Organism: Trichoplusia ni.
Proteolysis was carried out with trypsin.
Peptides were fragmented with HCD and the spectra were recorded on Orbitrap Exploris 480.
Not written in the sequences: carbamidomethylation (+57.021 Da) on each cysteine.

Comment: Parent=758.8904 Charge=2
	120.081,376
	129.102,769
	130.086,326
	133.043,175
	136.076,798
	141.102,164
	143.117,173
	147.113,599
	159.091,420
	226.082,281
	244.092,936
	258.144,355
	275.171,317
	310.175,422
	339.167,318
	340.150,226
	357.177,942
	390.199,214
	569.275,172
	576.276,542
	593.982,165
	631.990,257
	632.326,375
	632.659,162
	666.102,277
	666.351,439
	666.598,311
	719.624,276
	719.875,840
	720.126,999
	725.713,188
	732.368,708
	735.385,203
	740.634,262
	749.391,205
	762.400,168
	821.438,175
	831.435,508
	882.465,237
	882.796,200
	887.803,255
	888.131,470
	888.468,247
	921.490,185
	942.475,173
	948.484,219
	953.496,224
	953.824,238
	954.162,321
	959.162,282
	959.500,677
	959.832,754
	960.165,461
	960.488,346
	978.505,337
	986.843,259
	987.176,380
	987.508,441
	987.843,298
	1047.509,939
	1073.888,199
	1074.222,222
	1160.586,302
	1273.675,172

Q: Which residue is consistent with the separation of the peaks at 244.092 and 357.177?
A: The spacing comes out at 113.085. That corresponds to leucine or isoleucine (L/I), residue mass 113.084.

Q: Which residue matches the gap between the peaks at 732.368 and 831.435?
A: The difference is 99.067, which corresponds to valine (V), residue mass 99.068.

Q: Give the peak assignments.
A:
* 147.113 = y(1)
* 275.171 = y(2)
* 390.199 = y(3)
* 576.276 = y(4)
* 732.368 = y(6)
* 831.435 = y(7)
* 1047.509 = y(9)
* 1160.586 = y(10)
* 1273.675 = y(11)
* 244.092 = b(2)
* 357.177 = b(3)
* 129.102 = y(1)-H2O
* 130.086 = y(1)-NH3
* 258.144 = y(2)-NH3
* 942.475 = y(8)-H2O
* 226.082 = b(2)-H2O
* 339.167 = b(3)-H2O
* 340.150 = b(3)-NH3
* 159.091 = W immonium

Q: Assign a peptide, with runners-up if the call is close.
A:
- QDLLSEVGVWDQK (prob. 90%)